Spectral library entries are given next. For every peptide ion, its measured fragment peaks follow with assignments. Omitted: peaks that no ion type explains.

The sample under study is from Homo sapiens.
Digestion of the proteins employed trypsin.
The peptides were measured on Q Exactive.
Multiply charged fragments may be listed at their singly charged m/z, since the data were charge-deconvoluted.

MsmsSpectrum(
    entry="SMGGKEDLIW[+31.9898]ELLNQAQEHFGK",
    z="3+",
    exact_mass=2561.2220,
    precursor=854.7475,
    MZ=[191.085,204.134,219.079,243.108,285.133,320.122,348.119,351.202,488.261,590.257,617.302,705.281,728.339,745.359,816.400,818.370,913.438,927.435,931.454,944.457,1041.478,1058.499,1149.518,1154.558,1171.586,1278.567,1391.658,1413.714],
    abundance=[0.391,0.212,0.184,0.083,0.097,0.086,0.292,0.251,0.303,0.093,0.165,0.140,0.063,0.172,0.495,0.458,0.079,0.225,0.623,0.147,0.122,1.000,0.364,0.081,0.452,0.696,0.214,0.083],
    label=["a(2)","y(2)","b(2)","int(NQ)","int(HF)","int(W[+31.9898]E-CO)","int(W[+31.9898]E)","y(3)","y(4)","b(6)","y(5)","b(7)","y(6)-NH3","y(6)","y(7)","b(8)","b(9)-H2O","y(8)-NH3","b(9)","y(8)","y(9)-NH3","y(9)","b(10)","y(10)-NH3","y(10)","b(11)","b(12)","y(12)"]
)
Confidence in the match: probable, 90%